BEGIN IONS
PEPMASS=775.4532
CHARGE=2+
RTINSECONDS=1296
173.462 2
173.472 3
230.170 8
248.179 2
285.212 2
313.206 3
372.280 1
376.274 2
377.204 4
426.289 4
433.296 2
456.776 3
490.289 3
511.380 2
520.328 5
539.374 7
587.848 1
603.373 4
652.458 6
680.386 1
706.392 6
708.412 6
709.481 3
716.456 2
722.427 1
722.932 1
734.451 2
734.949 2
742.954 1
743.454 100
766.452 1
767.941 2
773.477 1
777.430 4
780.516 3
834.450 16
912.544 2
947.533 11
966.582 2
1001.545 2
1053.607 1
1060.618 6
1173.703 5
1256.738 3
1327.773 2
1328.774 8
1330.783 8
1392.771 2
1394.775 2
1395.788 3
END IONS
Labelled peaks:
230.17 whole tag
376.27 y(1)
377.20 b(1)
426.29 b(2)-CH4SO
433.30 y(2)
490.29 b(2)
520.33 y(3)
539.37 b(3)-CH4SO
603.37 b(3)
652.46 b(4)-CH4SO
706.39 y(5)
709.48 b(5)-CH4SO
716.46 b(4)
743.45 p-CH4SO 2+
766.45 p-H2O 2+
773.48 b(5)
777.43 y(6)
780.52 b(6)-CH4SO
834.45 y(7)
947.53 y(8)
966.58 b(8)-CH4SO
1053.61 b(9)-CH4SO
1060.62 y(9)
1173.70 y(10)
Peptide call: [TMT6plex]-M[Oxidation]LLLGAGESGK[TMT6plex]
Confidence: very high, 99%
Other possibilities: none close
Modified residues: a TMT 6/10/11-plex tag on the N-terminus, oxidation on M1 and a TMT 6/10/11-plex tag on K11; Intensity explained: 75%; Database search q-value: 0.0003; Observed mass: 1548.892 Da; Order taken from the database: G7-E8

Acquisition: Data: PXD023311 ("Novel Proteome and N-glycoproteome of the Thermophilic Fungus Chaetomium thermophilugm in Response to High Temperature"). The sample derives from Thermochaetoides thermophila. The sample: strain: CGMCC 3.17990; material: mycelium; medium: CCM medium; time: 3 days growth; temperature: 30, 50 and 55 °C mixed in one TMT set; fraction: 12. Protein cleavage by trypsin. The fragmentation method was HCD, and the measurements were made on Q Exactive Plus.